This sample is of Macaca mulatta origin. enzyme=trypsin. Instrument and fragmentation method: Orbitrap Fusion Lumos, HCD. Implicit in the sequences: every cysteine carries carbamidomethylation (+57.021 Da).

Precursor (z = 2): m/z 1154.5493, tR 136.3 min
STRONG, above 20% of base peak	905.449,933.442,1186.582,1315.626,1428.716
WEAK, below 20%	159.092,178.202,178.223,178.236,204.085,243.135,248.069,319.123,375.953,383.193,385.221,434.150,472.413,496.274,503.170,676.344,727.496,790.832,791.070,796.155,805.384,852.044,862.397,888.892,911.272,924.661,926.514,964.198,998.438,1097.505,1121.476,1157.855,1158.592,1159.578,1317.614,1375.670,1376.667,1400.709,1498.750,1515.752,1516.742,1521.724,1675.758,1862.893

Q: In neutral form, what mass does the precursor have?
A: First m/z − 1.00728, then × 2: 2307.084 Da.

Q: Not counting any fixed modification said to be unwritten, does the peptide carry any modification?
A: Negative.

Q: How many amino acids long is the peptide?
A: Peptide length = 20 residues.

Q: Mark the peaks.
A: 1375.670 -> y12, 385.221 -> b3, 676.344 -> b5, 805.384 -> b6, 862.397 -> b7, 933.442 -> b8, 1186.582 -> b11, 1315.626 -> b12, 1428.716 -> b13, 1515.752 -> b14, 1675.758 -> b15, 243.135 -> y2-H2O, 905.449 -> a8, 1158.592 -> a11, 1400.709 -> a13, 248.069 -> internal-SC, 383.193 -> internal-PGVE, 434.150 -> internal-SCW, 496.274 -> internal-PGVEI, 159.092 -> immonium W, 1376.667 -> y12 13C, 1516.742 -> b14 13C

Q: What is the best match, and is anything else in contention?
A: RLDYQEGAPGVEISCWSVEL (near certain, 99%)

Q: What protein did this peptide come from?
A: Inter-alpha-trypsin inhibitor heavy chain 4 (EGK_11564, G7ML30), residues 912 to 931; number of other genes with the same peptide: 1.

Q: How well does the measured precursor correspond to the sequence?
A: theoretical_mz=1154.5494; error=0.0 ppm.